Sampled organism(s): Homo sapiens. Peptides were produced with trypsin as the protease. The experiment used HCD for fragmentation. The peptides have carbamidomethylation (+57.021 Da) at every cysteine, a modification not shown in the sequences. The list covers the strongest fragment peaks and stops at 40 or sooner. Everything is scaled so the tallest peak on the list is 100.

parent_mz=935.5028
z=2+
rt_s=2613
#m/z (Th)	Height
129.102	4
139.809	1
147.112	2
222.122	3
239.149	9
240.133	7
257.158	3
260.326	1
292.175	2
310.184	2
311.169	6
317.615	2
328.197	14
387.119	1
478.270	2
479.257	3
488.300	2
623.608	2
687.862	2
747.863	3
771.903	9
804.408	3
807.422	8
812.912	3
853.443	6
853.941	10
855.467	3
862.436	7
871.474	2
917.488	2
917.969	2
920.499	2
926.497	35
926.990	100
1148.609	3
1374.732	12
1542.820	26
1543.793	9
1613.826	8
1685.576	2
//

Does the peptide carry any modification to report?
No.

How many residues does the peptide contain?
Residues: 16.

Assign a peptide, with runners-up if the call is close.
QKAPAPELDRFEELVK
Reliability: very strong, 99%

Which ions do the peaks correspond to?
{"y1-H2O": 129.102, "y1": 147.112, "b2-H2O": 239.149, "b2-NH3": 240.133, "b2": 257.158, "b3-H2O": 310.184, "b3-NH3": 311.169, "b3": 328.197, "b5-H2O": 478.270, "b5-NH3": 479.257, "y4": 488.300, "y11++": 687.862, "b13-NH3++": 747.863, "y13++": 771.903, "b14-NH3++": 804.408, "y14++": 807.422, "b14++": 812.912, "b15-H2O++": 853.443, "b15-NH3++": 853.941, "b15++": 862.436, "y15++": 871.474, "y7": 920.499, "p-H2O++": 926.497, "p-NH3++": 926.990, "y9": 1148.609, "y11": 1374.732, "y13": 1542.820, "y14": 1613.826}

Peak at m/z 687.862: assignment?
m/z 687.862 is y11++: the last 11 residues (PELDRFEELVK), charge 2+.

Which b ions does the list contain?
b2, b3, b14 and b15.

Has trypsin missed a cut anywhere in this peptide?
2 altogether: after K2 and R10.